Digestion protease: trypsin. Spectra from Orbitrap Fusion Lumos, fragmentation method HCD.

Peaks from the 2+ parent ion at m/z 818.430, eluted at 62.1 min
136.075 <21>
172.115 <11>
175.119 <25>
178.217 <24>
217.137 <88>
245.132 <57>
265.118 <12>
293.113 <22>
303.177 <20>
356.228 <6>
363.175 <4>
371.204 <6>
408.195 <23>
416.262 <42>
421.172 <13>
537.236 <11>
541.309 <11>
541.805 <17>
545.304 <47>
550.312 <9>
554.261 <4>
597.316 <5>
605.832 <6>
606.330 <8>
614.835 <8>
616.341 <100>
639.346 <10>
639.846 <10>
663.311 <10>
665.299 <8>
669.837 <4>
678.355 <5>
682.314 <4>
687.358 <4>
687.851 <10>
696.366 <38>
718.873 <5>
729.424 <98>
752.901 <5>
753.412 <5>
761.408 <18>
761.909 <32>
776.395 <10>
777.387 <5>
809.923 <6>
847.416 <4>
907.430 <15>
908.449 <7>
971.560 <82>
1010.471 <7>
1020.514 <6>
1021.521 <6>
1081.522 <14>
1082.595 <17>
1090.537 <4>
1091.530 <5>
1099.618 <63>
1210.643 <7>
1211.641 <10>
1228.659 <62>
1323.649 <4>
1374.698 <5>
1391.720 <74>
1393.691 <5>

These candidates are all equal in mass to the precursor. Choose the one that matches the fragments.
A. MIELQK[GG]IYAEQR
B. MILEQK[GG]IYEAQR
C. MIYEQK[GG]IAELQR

C
Matched b and y ions: 6 for A, 6 for B and 20 for C.

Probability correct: 99%
Assigned peaks: 616.341 -> y5; 729.424 -> y6; 217.137 -> a2; 971.560 -> y7; 1391.720 -> y10; 1099.618 -> y8; 1228.659 -> y9; 245.132 -> b2; 545.304 -> y4; 416.262 -> y3; 696.366 -> y10^2; 175.119 -> y1; 408.195 -> b3; 293.113 -> internal-YE; 136.075 -> Imm-Y; 303.177 -> y2; 1082.595 -> y8-NH3; 541.805 -> y8-NH3^2; 907.430 -> b6; 421.172 -> internal-YEQ; 265.118 -> internal-YE-CO; 537.236 -> b4; 541.309 -> y8-H2O^2; 687.851 -> y10-NH3^2; 1211.641 -> y9-NH3; 663.311 -> internal-YEQK[GG]; 550.312 -> y8^2; 606.330 -> y9-H2O^2 13C; 614.835 -> y9^2; 665.299 -> b5; 1210.643 -> y9-H2O; 605.832 -> y9-H2O^2; 1021.521 -> b7 13C; 1020.514 -> b7; 371.204 -> internal-QK[GG]; 809.923 -> p-NH3^2; 356.228 -> internal-K[GG]I; 752.901 -> y11^2; 1374.698 -> y10-NH3; 687.358 -> y10-H2O^2